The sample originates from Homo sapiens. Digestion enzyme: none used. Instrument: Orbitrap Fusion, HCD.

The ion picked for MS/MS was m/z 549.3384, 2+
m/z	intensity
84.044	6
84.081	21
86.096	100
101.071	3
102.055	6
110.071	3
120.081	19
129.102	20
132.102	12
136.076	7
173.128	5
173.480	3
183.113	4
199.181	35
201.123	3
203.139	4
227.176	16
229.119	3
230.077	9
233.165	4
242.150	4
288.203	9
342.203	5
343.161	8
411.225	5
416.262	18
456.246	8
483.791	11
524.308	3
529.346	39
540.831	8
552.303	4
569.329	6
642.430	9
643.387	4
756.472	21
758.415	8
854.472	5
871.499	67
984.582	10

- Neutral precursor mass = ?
  Evaluating 2 × (m/z − 1.00728) gives 1096.662 Da.

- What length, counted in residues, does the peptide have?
  9 residues in total.

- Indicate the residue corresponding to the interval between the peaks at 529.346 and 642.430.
  Gap: 113.084 | Match: leucine or isoleucine (L/I) | Residue mass: 113.084

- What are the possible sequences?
  1. LLDNILQRI: 99%

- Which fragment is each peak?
  86.096 (immonium L/I), 871.499 (y7), 529.346 (y4), 199.181 (a2), 756.472 (y6), 416.262 (y3), 227.176 (b2), 132.102 (y1), 483.791 (b8²⁺), 984.582 (y8), 288.203 (y2), 642.430 (y5), 230.077 (int(DN)), 343.161 (int(LDN)), 456.246 (b4), 569.329 (b5), 84.044 (immonium Q-NH3), 854.472 (y7-NH3), 342.203 (b3), 242.150 (int(LQ)), 552.303 (b5-NH3), 229.119 (int(LD)), 101.071 (immonium Q), 201.123 (int(LD-CO))

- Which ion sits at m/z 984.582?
  The ion y8 accounts for m/z 984.582: the last 8 residues (LDNILQRI), charge 1+.

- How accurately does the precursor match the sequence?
  Taking 549.3375 as the calculated m/z, the error equals +1.6 ppm.

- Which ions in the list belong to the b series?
  b2, b3, b4, b5 and b8.